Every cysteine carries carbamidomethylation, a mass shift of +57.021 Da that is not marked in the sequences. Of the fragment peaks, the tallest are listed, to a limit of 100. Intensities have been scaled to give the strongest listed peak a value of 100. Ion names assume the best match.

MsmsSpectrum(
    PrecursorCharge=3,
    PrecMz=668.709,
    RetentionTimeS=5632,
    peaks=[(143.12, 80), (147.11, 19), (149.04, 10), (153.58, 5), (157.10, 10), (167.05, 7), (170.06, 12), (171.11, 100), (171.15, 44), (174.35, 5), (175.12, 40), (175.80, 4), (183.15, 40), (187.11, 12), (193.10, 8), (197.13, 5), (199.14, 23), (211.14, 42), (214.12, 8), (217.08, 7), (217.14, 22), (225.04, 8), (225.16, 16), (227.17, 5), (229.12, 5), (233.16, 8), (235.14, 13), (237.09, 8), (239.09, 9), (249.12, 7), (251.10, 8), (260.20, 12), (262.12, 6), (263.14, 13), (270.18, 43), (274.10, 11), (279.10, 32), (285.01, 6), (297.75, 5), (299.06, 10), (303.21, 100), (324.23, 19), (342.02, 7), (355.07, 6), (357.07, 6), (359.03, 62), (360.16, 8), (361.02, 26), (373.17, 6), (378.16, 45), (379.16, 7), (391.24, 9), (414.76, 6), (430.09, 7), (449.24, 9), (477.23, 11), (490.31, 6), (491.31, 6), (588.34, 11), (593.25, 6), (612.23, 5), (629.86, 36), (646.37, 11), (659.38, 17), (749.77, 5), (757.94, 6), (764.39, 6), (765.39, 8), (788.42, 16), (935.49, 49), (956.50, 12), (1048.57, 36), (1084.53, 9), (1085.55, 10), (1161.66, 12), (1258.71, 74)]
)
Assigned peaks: {"175.12": "y1 +R", "303.21": "y2 +K", "588.34": "y5 +GID", "659.38": "y6 +A", "788.42": "y7 +E", "935.49": "y8 +F", "1048.57": "y9 +L", "1161.66": "y10 +L", "1258.71": "y11 +P", "629.86": "y11^2+", "171.11": "b2 +AV", "270.18": "b3 +V", "143.12": "a2", "171.15": "int(VV-28)", "183.15": "int(PL-28)", "197.13": "int(VP)", "199.14": "int(VV)", "211.14": "int(PL)", "227.17": "int(LL)", "229.12": "int(ID)", "235.14": "int(VY-28)", "251.10": "int(YD-28)", "263.14": "int(VY)", "279.10": "int(YD)", "324.23": "int(PLL)", "378.16": "int(VYD)", "477.23": "int(VVYD)"}
What it could be:
1) AVVVYDVPLLFEAGIDKR, 99%
PTMs: none; Chemical formula: C94H150N22O26; Matched intensity: 65%; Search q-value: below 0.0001; Protein match: Dephospho-CoA kinase (coaE, A0A0K2G924); Order not fixed by the main ion series: A1-V2, V4-V7, G14-D16

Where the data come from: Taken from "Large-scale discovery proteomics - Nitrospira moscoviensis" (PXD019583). The sample was obtained from Nitrospira moscoviensis. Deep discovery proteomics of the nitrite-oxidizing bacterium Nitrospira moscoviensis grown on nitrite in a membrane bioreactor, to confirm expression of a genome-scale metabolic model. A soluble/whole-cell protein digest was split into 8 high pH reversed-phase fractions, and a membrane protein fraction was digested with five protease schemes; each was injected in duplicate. Sample conditions: run type: fraction series; strain: M-1; genome: NZ_CP011801.1; material: cells; medium: NOB mineral salts medium with nitrite; setting: membrane bioreactor, steady state; extract: soluble protein fraction, high pH reversed-phase fractionated; fraction: high pH fraction 6. Protease: trypsin. Acquisition was done on Q Exactive.